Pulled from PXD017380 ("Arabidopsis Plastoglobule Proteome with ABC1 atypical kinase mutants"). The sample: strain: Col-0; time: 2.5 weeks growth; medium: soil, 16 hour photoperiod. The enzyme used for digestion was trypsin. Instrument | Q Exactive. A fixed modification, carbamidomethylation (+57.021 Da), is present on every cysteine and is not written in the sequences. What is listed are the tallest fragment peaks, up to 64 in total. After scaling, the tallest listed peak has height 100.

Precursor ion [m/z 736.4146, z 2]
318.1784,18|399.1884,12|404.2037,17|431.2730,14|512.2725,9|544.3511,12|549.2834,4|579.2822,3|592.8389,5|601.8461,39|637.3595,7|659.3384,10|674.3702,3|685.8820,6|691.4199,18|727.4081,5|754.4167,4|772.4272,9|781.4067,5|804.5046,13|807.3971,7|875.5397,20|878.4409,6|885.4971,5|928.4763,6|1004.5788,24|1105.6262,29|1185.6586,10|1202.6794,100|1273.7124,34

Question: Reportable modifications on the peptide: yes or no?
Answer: No, none to report.

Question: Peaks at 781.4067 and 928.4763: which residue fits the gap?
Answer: gap=147.0696; residue=phenylalanine (F); residue mass=147.0684

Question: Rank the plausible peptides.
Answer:
1. TPAPTEALFLLNGK, 99%

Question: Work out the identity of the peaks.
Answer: 318.18 (y3), 544.35 (y5), 691.42 (y6), 804.50 (y7), 875.54 (y8), 1004.58 (y9), 1105.63 (y10), 1202.68 (y11), 601.85 (y11^2), 1273.71 (y12), 637.36 (y12^2), 685.88 (y13^2), 781.41 (b8), 928.48 (b9), 1185.66 (y11-17), 592.84 (y11-18^2), 579.28 (b6-18), 727.41 (p-18^2), 399.19 (int(APTE)), 512.27 (int(PTEAL)), 659.34 (int(PTEALF))